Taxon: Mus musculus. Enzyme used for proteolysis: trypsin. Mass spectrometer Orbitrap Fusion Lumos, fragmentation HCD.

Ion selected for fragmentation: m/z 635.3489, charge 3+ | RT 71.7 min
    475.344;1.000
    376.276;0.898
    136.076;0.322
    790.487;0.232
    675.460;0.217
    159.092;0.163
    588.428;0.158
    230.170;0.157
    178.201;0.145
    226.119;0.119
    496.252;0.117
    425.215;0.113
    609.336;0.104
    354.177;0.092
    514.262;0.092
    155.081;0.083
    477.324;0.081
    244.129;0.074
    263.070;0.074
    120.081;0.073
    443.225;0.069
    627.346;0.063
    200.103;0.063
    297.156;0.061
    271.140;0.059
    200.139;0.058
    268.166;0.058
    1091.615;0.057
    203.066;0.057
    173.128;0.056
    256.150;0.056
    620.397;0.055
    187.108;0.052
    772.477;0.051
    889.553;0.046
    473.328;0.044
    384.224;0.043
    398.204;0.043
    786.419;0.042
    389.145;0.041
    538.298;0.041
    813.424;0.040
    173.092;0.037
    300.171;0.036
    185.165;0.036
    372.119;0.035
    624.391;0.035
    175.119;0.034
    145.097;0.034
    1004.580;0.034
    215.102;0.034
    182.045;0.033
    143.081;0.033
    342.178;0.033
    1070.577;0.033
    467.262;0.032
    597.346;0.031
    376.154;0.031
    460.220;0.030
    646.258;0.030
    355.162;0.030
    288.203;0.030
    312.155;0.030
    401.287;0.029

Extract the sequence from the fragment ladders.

Since the precursor at m/z 635.3489 has charge 3+, its neutral mass is 1903.025 Da.

Start at 19.018 (water plus a proton) and follow the y series from the C-terminus:
y1 376.276: +357.258 = K(+229.16)
y2 475.344: +99.068 = V
y3 588.428: +113.084 = L/I
y4 675.460: +87.032 = S
y5 790.487: +115.027 = D
y6 889.553: +99.066 = V
y7 1004.580: +115.027 = D
y8 1091.615: +87.035 = S
Taking the last y ion from MH+ leaves 812.42 = a stretch that the mass alone does not identify

Here is the b series, read from the N-terminus and starting from a proton (1.007):
b2 143.081: +142.074 = perhaps A + A
b3 244.129: +101.048 = T
b(n) 443.225: +199.096 = a gap that could be A + Q
b(n) 514.262: +71.037 = A
b(n) 627.346: +113.084 = L/I
b(n) 813.424: +186.078 = W

That gives <gap 142.074>T<gap 199.096>ALWSDVDSLVK(tmt); these steps do not settle the rest. Any L could be I.

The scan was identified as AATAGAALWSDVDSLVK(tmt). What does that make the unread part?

142.074 = AA (calculated 142.074)
199.096 = AGA (calculated 199.096)
The whole peptide comes to 1903.025 Da, against 1903.025 measured.

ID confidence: very high, 99%
Peaks accounted for: y2 at 475.344 | y1 at 376.276 | y5 at 790.487 | y4 at 675.460 | immonium W at 159.092 | y3 at 588.428 | intact tag at 230.170 | b3-H2O at 226.119 | b7-H2O at 496.252 | b6-H2O at 425.215 | b8-H2O at 609.336 | b5-H2O at 354.177 | b7 at 514.262 | internal AT-H2O at 155.081 | b3 at 244.129 | b6 at 443.225 | b8 at 627.346 | internal AGA at 200.103 | b4-H2O at 297.156 | internal AGAA at 271.140 | y8 at 1091.615 | internal SD at 203.066 | internal DV-CO at 187.108 | y5-H2O at 772.477 | y6 at 889.553 | internal WSD at 389.145 | b9 at 813.424 | internal AT at 173.092 | internal LW at 300.171 | internal AT-CO at 145.097 | y7 at 1004.580 | internal DV at 215.102 | b2 at 143.081